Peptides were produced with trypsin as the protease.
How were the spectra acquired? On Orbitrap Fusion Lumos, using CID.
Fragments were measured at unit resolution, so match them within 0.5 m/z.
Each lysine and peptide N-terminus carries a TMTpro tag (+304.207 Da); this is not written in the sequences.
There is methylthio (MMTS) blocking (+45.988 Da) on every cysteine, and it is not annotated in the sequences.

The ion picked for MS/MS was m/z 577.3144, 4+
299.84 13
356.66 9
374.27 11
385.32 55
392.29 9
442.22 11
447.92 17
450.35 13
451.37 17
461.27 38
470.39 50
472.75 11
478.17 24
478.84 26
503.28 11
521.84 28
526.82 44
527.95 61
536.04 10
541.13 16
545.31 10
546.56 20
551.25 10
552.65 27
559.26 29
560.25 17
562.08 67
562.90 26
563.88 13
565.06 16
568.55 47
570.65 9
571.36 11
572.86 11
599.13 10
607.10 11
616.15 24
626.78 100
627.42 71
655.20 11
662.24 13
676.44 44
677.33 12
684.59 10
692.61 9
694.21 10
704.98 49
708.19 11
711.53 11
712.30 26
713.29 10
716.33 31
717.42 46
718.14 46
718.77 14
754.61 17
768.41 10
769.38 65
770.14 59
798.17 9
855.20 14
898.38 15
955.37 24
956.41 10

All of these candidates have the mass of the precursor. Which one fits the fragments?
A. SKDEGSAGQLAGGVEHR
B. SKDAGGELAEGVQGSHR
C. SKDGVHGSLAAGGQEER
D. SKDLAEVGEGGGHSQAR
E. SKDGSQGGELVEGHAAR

Final answer: D, SKDLAEVGEGGGHSQAR. b and y ion matches: 7 for A, 7 for B, 5 for C, 25 for D and 5 for E.

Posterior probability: 0.99
Assignments: 374.27 (y3) | 461.27 (y4) | 655.20 (y6) | 712.30 (y7) | 385.32 (y8^2+) | 898.38 (y9) | 955.37 (y10) | 478.17 (y10^2+) | 527.95 (y11^2+) | 684.59 (y14^2+) | 392.29 (b1) | 470.39 (b3^2+) | 526.82 (b4^2+) | 626.78 (b6^2+) | 676.44 (b7^2+) | 704.98 (b8^2+) | 798.17 (b10^2+) | 855.20 (b12^2+) | 769.38 (y8 or b9^2+) | 713.29 (y7 M+1) | 956.41 (y10 M+1)